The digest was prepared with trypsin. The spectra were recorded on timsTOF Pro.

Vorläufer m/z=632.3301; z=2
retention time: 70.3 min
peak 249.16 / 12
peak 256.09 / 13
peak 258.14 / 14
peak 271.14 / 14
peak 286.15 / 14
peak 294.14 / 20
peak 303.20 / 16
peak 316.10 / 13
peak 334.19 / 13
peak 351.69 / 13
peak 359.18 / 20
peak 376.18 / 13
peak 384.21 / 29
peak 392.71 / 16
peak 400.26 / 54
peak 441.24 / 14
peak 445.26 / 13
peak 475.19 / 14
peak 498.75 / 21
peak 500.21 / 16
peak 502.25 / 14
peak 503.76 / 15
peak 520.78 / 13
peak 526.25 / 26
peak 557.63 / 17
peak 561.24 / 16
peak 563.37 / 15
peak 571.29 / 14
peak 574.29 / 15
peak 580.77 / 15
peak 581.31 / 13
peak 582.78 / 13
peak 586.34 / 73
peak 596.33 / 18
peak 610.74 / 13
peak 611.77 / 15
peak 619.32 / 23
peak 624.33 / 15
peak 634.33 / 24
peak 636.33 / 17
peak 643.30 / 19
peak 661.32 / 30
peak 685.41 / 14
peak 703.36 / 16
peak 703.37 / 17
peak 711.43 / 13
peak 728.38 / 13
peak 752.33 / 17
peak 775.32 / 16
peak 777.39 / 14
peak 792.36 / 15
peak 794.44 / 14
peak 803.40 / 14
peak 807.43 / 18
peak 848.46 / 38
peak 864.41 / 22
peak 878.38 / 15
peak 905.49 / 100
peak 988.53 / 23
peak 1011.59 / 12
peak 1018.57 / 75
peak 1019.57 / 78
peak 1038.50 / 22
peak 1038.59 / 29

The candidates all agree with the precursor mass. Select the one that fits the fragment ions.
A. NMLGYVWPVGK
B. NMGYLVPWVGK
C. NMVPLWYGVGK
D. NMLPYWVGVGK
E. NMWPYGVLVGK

Answer: A (NMLGYVWPVGK). b and y ions that find a matching peak: 9 for A, 4 for B, 2 for C, 4 for D and 2 for E.

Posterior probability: 99%
Explained peaks:
- 303.20: y3
- 400.26: y4
- 586.34: y5
- 685.41: y6
- 848.46: y7
- 905.49: y8
- 1018.57: y9
- 359.18: b3
- 864.41: b7
- 1019.57: y9 isotope